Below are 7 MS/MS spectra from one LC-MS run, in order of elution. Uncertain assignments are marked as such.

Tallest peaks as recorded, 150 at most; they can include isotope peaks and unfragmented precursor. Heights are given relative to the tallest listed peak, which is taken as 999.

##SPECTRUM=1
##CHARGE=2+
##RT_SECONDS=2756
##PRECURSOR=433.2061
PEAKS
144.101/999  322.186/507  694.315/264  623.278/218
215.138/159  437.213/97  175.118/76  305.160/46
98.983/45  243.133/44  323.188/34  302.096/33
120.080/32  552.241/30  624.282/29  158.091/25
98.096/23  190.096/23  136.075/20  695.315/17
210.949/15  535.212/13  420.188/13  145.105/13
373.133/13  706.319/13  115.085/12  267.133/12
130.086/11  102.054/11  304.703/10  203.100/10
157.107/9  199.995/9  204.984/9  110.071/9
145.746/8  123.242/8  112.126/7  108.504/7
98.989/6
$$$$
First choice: ELDDAFR
Assignment confidence: 35%
Not ruled out: ELDADFR 35%
Assignments (best match): y1 (175.12) | y2 (322.19) | y5 (623.28) | b2 (243.13) | y1-H2O (157.11) | y1-NH3 (158.09) | y2-NH3 (305.16) | a1 (102.05) | a2 (215.14) | int. DDA (302.10) | imm. F (120.08) | y2+i (323.19) | y5+i (624.28)

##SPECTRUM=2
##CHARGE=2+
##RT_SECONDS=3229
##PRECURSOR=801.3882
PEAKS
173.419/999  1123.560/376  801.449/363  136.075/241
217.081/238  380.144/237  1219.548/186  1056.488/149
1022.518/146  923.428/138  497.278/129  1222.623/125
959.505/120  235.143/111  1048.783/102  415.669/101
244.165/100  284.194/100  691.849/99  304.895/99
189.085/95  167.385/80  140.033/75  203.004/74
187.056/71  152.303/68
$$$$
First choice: SEYVTVQESFSTPK
Assignment confidence: 90%
Modifications: none | Molecular formula: C71H108N16O26 | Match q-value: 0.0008 | Residues the ladder does not order: S1-E2, V6-T12, P13-K14
Assignments: y2 (244.17) | y9 (1022.52) | y10 (1123.56) | y11 (1222.62) | b2 (217.08) | b3 (380.14) | a2 (189.09) | imm. Y (136.08)

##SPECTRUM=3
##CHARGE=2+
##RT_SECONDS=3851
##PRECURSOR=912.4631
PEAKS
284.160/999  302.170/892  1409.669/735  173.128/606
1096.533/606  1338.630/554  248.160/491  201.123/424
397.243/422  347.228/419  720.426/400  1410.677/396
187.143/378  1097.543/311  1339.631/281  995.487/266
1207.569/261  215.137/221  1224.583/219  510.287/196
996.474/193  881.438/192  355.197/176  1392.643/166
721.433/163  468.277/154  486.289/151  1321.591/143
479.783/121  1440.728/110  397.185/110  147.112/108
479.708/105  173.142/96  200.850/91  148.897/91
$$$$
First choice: SITIANQTNC[+58.0055]PLYVTK
Assignment confidence: 90%
Assignments: y1 (147.11) | y2 (248.16) | y3 (347.23) | y4 (510.29) | y6 (720.43) | y7 (881.44) | y8 (995.49) | y9 (1096.53) | y10 (1224.58) | y11 (1338.63) | y12 (1409.67) | b2 (201.12) | b3 (302.17) | b5 (486.29) | y10-NH3 (1207.57) | y11-NH3 (1321.59) | y12-NH3 (1392.64) | b3-H2O (284.16) | b4-H2O (397.24) | b5-H2O (468.28) | a2 (173.13) | int. IT-CO (187.14) | int. IT (215.14) | y6+i (721.43) | y9+i (1097.54) | y11+i (1339.63) | y12+i (1410.68)

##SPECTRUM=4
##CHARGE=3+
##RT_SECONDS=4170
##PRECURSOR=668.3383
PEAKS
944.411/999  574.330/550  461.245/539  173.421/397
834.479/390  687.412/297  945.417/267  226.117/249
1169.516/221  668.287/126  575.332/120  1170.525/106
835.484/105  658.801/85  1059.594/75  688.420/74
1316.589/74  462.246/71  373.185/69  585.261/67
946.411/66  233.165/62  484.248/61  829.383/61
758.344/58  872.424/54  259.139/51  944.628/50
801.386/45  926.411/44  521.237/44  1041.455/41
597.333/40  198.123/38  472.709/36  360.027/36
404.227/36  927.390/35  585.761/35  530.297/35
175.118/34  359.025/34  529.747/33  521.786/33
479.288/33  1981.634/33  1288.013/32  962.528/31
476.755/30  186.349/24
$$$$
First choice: RPTEIC[+58.0055]ADPQFIIGGATR
Assignment confidence: 90%
Assignments: y1 (175.12) | y4 (404.23) | y5 (461.25) | y6 (574.33) | y7 (687.41) | y8 (834.48) | y9 (962.53) | y10 (1059.59) | y10(2+) (530.30) | b4 (484.25) | b5 (597.33) | b6 (758.34) | b7 (829.38) | b8 (944.41) | b8(2+) (472.71) | b9 (1041.46) | b9(2+) (521.24) | b10 (1169.52) | b10(2+) (585.26) | b11 (1316.59) | b11(2+) (658.80) | y2-NH3 (259.14) | y10-NH3(2+) (521.79) | b8-H2O (926.41) | b8-NH3 (927.39) | a7 (801.39) | int. PQ-CO (198.12) | int. PQ (226.12) | int. PQF (373.19) | y5+i (462.25) | y6+i (575.33) | b10(2+)+i (585.76) | y7+i (688.42) | y8+i (835.48) | b8+i (945.42) | b10+i (1170.53)

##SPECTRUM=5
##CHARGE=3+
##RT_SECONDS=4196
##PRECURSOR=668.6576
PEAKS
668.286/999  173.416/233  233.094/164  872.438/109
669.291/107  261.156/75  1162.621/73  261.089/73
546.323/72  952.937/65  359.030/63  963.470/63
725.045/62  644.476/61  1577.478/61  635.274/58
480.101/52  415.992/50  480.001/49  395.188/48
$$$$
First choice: VC[+58.0055]IDSEHSSDTLLATLNK
Assignment confidence: 90%
Assignments: y2 (261.16) | y5 (546.32) | y11 (1162.62) | y16(2+) (872.44) | y17(2+) (952.94) | b2 (261.09) | a2 (233.09)

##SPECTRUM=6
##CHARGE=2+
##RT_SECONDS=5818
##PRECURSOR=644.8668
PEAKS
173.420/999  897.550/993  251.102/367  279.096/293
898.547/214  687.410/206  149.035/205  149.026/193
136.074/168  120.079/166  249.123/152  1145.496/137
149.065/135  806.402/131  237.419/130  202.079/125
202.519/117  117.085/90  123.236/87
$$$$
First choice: DYIPLNAILTR
Assignment confidence: 90%
Modifications: none | Molecular formula: C59H97N15O17 | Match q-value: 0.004 | Residues the ladder does not order: D1-Y2, P4-L5, N6-R11
Assignments: y6 (687.41) | y8 (897.55) | b2 (279.10) | a2 (251.10) | imm. Y (136.07) | y8+i (898.55)

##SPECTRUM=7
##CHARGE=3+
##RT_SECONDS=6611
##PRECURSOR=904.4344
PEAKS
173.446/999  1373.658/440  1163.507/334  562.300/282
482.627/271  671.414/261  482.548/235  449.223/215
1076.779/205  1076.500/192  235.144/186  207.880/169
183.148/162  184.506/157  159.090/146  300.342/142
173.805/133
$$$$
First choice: YVWLVYEQEQPLSC[+58.0055]DEPILSNK
Assignment confidence: 90%
Assignments: y6 (671.41) | y9 (1076.50) | y10 (1163.51) | y12 (1373.66) | b3 (449.22) | b4 (562.30) | a2 (235.14) | imm. W (159.09)

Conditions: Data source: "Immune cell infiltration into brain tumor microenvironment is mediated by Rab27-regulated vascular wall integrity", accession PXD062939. Derived from Mus musculus. The study asks how the small GTPase Rab27 shapes brain vascular integrity and immune cell entry into brain tumors. CD31-positive endothelial cells were sorted from brains of Rab27a/b double heterozygous and double knockout mice, from normal brain and from GL261 glioma tumors, and compared by label-free proteomics. The sample: genotype: Rab27a/b double heterozygous; time: 3 months of age. Proteolysis: trypsin. The spectra were recorded on Orbitrap Fusion.